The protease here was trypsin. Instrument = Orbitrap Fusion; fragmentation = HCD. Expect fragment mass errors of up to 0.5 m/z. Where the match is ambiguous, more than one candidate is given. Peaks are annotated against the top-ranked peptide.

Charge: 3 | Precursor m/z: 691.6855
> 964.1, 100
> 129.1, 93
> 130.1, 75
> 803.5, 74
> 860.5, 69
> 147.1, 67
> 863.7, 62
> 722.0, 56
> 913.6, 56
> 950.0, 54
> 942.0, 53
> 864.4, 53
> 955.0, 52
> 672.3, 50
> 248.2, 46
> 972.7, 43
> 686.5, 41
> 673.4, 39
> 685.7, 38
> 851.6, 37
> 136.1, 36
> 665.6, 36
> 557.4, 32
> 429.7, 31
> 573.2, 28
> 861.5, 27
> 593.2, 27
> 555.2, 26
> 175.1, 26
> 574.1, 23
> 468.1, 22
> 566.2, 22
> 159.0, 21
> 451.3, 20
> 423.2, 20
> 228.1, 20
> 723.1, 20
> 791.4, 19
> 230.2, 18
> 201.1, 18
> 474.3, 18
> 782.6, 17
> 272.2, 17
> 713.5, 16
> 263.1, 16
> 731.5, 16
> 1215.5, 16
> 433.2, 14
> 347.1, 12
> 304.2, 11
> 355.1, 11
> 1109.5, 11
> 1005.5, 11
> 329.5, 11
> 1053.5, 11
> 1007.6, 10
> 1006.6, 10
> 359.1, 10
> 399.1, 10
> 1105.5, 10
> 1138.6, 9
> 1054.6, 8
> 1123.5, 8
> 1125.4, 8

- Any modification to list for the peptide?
  Yes, the peptide is modified: cyclisation to pyroglutamate on the N-terminus.

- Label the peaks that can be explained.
  - 147.1: y1+ +K
- 248.2: y2+ +T
- 347.1: y3+ +V
- 573.2: y5+ +PE
- 429.7: y7++ +ER
- 665.6: y10++ +WRE
- 722.0: y11++ +L
- 803.5: y12++ +Y
- 860.5: y13++ +N
- 468.1: b4+
- 1215.5: b9+
- 863.7: b13++
- 913.6: b14++ +V
- 964.1: b15++ +T
- 129.1: y1-H2O+
- 230.2: y2-H2O+
- 955.0: b15-H2O++
- 685.7: prec-H2O+++
- 136.1: imm Y
- 159.0: imm W

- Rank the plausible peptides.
  * [-17.0265]-QELNYLWREERPEVTK (confidence 99%)

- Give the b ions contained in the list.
  b4, b9, b13, b14 and b15.

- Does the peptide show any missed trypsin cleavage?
  1 left uncut: after R8.

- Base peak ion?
  The identity of the m/z 964.1 peak is b15++: the first 15 residues (QELNYLWREERPEVT), charge 2+.

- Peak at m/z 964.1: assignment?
  m/z 964.1: b15++, the first 15 residues (QELNYLWREERPEVT), charge 2+.